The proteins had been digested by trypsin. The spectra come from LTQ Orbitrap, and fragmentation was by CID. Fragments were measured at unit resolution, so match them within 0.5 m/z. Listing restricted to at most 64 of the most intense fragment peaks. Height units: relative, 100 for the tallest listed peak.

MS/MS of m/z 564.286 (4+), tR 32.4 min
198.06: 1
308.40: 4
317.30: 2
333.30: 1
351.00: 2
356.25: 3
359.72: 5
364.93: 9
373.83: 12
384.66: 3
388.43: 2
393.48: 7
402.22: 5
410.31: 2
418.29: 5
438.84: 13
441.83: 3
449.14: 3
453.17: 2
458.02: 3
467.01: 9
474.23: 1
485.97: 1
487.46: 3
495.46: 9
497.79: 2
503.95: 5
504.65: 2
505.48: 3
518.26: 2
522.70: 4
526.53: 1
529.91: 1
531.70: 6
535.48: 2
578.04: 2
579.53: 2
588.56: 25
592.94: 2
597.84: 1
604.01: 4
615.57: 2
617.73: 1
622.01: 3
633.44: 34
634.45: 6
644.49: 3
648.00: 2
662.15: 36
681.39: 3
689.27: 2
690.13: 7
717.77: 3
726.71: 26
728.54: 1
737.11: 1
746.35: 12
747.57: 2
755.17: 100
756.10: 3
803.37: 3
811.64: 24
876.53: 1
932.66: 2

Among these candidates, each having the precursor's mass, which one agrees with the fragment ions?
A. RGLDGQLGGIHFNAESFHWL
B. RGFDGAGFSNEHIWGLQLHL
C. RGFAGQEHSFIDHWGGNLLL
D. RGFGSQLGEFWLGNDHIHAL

Candidate D.

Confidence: 99%
Assigned peaks: 410.31: y7++, 438.84: y8++, 495.46: y9++, 588.56: y10++, 662.15: y11++, 726.71: y12++, 755.17: y13++, 811.64: y14++, 418.29: b4, 317.30: b6++, 746.35: b7, 373.83: b7++, 803.37: b8, 932.66: b9, 467.01: b9++, 690.13: b12++, 364.93: b7-H2O++, 633.44: b11++ or b6